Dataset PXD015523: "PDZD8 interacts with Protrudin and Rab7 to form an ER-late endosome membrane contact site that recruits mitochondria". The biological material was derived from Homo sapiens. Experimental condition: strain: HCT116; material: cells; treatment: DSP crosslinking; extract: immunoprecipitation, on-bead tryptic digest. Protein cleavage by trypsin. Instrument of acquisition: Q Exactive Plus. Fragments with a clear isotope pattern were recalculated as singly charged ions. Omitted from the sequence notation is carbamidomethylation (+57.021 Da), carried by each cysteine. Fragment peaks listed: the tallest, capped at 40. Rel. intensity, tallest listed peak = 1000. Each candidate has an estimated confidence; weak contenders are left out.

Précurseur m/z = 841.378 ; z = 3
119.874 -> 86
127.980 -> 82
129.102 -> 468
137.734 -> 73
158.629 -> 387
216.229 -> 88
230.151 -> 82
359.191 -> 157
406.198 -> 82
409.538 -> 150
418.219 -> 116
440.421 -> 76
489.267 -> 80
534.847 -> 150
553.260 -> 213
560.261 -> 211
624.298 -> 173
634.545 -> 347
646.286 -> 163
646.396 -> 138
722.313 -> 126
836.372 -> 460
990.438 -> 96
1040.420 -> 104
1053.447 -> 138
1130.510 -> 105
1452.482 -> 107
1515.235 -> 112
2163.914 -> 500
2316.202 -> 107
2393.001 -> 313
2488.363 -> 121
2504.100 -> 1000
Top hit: KTEPSAWSQDTGDANTN(+0.98)GKDWGR (confidence 70%) / KTEPSAWSQDTGDAN(+0.98)TNGKDWGR (confidence 15%)
The fragments leave the site open.
Source protein: Protein LYRIC (MTDH, Q86UE4)
Species: Homo sapiens
Identified fragments (best match):
119.874 -> 86 none
127.980 -> 82 none
129.102 -> 468 none
137.734 -> 73 none
158.629 -> 387 none
216.229 -> 88 none
230.151 -> 82 b2
359.191 -> 157 b3
406.198 -> 82 none
409.538 -> 150 none
418.219 -> 116 y3
440.421 -> 76 none
489.267 -> 80 none
534.847 -> 150 none
553.260 -> 213 none
560.261 -> 211 y10++
624.298 -> 173 none
634.545 -> 347 none
646.286 -> 163 y12++
646.396 -> 138 none
722.313 -> 126 none
836.372 -> 460 b16-H2O++
990.438 -> 96 none
1040.420 -> 104 none
1053.447 -> 138 none
1130.510 -> 105 b10
1452.482 -> 107 none
1515.235 -> 112 none
2163.914 -> 500 y20
2316.202 -> 107 none
2393.001 -> 313 none
2488.363 -> 121 none
2504.100 -> 1000 none